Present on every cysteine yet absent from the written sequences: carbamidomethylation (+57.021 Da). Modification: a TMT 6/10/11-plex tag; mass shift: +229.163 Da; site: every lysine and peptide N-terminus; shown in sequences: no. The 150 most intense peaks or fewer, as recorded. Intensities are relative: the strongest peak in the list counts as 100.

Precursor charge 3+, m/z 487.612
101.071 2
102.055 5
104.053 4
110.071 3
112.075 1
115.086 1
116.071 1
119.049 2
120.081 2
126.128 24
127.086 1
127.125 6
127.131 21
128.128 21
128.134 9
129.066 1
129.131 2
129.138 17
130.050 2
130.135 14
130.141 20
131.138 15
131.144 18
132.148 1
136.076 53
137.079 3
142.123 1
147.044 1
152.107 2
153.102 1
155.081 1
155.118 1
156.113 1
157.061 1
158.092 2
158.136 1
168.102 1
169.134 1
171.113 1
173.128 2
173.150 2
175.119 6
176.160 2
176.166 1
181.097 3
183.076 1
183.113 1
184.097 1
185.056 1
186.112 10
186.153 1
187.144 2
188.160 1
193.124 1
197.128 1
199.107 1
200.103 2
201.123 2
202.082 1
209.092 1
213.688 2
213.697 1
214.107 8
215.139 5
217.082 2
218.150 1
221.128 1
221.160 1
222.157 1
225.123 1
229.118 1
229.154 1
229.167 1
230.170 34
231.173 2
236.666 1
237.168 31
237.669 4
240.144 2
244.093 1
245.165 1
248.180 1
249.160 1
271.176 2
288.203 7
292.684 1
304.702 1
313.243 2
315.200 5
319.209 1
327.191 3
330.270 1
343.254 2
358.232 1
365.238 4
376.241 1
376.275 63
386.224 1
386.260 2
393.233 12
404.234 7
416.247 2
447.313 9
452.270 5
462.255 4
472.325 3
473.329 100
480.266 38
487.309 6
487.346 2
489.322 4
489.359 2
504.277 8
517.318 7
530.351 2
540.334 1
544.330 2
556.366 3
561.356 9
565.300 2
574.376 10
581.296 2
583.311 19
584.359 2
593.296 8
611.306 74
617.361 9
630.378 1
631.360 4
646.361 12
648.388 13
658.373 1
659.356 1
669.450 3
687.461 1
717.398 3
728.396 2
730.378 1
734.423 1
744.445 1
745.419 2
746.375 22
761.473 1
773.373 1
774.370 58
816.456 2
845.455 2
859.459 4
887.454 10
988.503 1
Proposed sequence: YSMYLTPK (very high)
Molecular formula: C63[13C]8H111N11[15N]2O17S; Calculated monoisotopic mass: 1459.8151 Da; Bonds covered: 7 of 7; Taxon: Homo sapiens; Precursor neutral mass: 1459.814 Da; Order taken from the database: none
Peak identities: 104.053 = imm. M | 126.128 = reporter ion | 127.125 = reporter ion | 127.131 = reporter ion | 128.128 = reporter ion | 128.134 = reporter ion | 129.131 = reporter ion | 129.138 = reporter ion | 130.135 = reporter ion | 130.141 = reporter ion | 131.138 = reporter ion | 131.144 = reporter ion | 132.148 = reporter ion iso1 | 136.076 = imm. Y | 137.079 = imm. Y iso1 | 171.113 = internal TP-28 | 181.097 = internal TP-18 | 187.144 = internal LT-28 | 197.128 = internal LT-18 | 199.107 = internal TP | 215.139 = internal LT | 230.170 = cleaved tag | 231.173 = cleaved tag iso1 | 237.168 = y2^2 | 237.669 = y2^2 iso1 | 365.238 = a1 | 376.275 = y1 | 393.233 = b1 | 452.270 = a2 | 462.255 = b2-18 | 473.329 = y2 | 480.266 = b2 | 556.366 = y3-18 | 574.376 = y3 | 583.311 = a3 | 593.296 = b3-18 | 611.306 = b3 | 669.450 = y4-18 | 687.461 = y4 | 746.375 = a4 | 774.370 = b4 | 859.459 = a5 | 887.454 = b5 | 988.503 = b6

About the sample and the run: Species: Homo sapiens. The sample: material: esophageal biopsy; multiplexed: Barrett's esophagus, paired adjacent normal and non-Barrett's control biopsies. The proteins had been digested by trypsin. Note that the instrument was Q Exactive HF-X. Multiply charged fragments may be listed at their singly charged m/z, since the data were charge-deconvoluted.